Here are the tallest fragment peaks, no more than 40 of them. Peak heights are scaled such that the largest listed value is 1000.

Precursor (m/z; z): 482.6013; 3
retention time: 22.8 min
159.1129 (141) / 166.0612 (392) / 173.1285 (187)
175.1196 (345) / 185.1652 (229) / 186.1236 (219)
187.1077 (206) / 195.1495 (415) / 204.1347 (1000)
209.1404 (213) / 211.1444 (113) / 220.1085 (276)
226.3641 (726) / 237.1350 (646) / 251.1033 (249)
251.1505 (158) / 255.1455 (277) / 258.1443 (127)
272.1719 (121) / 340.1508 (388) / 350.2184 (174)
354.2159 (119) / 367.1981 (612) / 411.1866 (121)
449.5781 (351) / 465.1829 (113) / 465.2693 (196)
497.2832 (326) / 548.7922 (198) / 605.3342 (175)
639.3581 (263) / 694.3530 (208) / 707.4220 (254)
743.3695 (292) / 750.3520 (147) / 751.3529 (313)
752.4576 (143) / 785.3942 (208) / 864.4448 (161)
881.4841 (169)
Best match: VHLSQEINHLQK - 0.90
Elemental formula: C63H104N20O19
Calculated monoisotopic mass: 1444.7787 Da
Precursor mass error: +2.4 ppm
Bonds covered: 6 of 11
Protein: Unconventional myosin-Vc (MYO5C, Q9NQX4)
Measured neutral mass: 1444.782 Da
Termini: one end was not made by the enzyme
Labelled peaks: [(237.1350, "b2"), (449.5781, "y11+++"), (639.3581, "y5"), (209.1404, "a2"), (694.3530, "b6"), (548.7922, "y9++"), (605.3342, "y10++"), (350.2184, "b3"), (881.4841, "y7"), (258.1443, "y2-NH3")]

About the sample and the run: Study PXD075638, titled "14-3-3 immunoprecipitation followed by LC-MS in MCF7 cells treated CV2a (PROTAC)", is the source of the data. Taxon: Homo sapiens. Recorded for this sample: strain: MCF7; material: cells; extract: pan-14-3-3 immunoprecipitation. Protein digestion was performed with trypsin. Instrument: Orbitrap Exploris 480, HCD.